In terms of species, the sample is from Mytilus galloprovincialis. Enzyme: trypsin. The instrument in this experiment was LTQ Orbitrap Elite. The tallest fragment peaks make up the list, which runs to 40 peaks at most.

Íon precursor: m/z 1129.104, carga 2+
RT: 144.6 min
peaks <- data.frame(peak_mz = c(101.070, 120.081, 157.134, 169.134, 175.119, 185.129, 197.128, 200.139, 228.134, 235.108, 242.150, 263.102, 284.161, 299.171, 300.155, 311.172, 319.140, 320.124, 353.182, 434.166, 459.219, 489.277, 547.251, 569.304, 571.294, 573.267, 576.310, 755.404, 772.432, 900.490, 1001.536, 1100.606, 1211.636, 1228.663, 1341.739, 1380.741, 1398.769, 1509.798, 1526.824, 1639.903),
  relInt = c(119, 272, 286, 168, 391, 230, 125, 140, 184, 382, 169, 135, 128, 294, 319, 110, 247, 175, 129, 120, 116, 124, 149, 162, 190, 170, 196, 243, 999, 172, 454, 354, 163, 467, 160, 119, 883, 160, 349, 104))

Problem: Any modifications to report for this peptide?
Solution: None to report.

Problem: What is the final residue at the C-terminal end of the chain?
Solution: The residue is arginine (R).

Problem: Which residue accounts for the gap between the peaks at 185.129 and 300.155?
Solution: For a gap of 115.026, the match is aspartate (D), with residue mass 115.027.

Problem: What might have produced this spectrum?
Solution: ALDFGNLQGLQVTQPVSSVQR
ID confidence: almost certain, 99%

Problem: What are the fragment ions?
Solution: y1 = 175.119 | y4 = 489.277 | y5 = 576.310 | y7 = 772.432 | y8 = 900.490 | y9 = 1001.536 | y10 = 1100.606 | y11 = 1228.663 | y12 = 1341.739 | y13 = 1398.769 | y14 = 1526.824 | y15 = 1639.903 | b2 = 185.129 | b3 = 300.155 | y7-NH3 = 755.404 | y11-NH3 = 1211.636 | y14-NH3 = 1509.798 | a2 = 157.134 | PV-CO internal = 169.134 | PV internal = 197.128 | NL-CO internal = 200.139 | NL internal = 228.134 | DF-CO internal = 235.108 | LQ internal = 242.150 | DF internal = 263.102 | PVS internal = 284.161 | LQG internal = 299.171 | FGN internal = 319.140 | DFG internal = 320.124 | DFGN internal = 434.166 | imm(Q) = 101.070 | imm(F) = 120.081

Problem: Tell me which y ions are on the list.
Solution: y1, y4, y5, y7, y8, y9, y10, y11, y12, y13, y14 and y15.

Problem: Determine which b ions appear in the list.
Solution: b2 and b3.

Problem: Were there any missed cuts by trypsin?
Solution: Zero.

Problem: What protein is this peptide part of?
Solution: Small ribosomal subunit protein eS17 (MGAL_10B054150, A0A8B6CSI5), residues 109 to 129.